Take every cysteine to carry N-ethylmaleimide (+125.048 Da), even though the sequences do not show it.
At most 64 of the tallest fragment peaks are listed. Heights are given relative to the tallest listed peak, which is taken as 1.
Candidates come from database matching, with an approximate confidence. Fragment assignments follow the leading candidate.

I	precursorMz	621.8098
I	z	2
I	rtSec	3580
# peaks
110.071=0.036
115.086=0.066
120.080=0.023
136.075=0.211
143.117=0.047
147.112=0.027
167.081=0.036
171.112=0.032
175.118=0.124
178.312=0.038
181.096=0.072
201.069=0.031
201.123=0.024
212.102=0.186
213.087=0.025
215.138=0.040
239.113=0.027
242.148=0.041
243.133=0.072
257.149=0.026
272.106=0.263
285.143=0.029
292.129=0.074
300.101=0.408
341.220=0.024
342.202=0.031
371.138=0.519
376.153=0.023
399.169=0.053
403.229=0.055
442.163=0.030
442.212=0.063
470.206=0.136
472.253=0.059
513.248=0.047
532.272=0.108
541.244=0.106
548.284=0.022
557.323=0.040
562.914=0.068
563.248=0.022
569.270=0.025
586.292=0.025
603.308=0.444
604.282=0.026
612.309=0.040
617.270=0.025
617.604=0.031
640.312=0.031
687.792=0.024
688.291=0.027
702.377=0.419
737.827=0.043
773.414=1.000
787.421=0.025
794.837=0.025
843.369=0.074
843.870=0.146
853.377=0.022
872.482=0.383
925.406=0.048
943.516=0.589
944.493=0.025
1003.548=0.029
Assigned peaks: 773.414 (y7+); 943.516 (y9+); 371.138 (b3+); 603.308 (y5+); 702.377 (y6+); 300.101 (b2+); 872.482 (y8+); 272.106 (a2+); 470.206 (b4+); 175.118 (y1+); 532.272 (y4+); 541.244 (b5+); 243.133 (internal EL); 442.212 (a4+); 403.229 (y3+); 399.169 (internal CAV); 513.248 (a5+); 143.117 (internal AV-CO); 242.148 (internal AVA); 215.138 (internal EL-CO); 171.112 (internal AV); 640.312 (b6+); 586.292 (y10++); 341.220 (internal AVAV)
Possible identities: {"ACAVAVAELDR": "confident"}
Mods: only the fixed ones
Mass error: -1.9 ppm
Explained intensity: 73%
Backbone bonds with an ion: 9 of 10
Observed mass: 1241.605 Da

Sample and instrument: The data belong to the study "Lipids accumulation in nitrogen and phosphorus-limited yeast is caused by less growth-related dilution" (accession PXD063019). Organisms in this study: Yarrowia lipolytica and Rhodotorula toruloides. The sample: strain: IFO0880; material: cells; method: label-free data-dependent acquisition, Orbitrap Fusion Lumos. Protease for the digest: trypsin. Peptide fragmentation: HCD.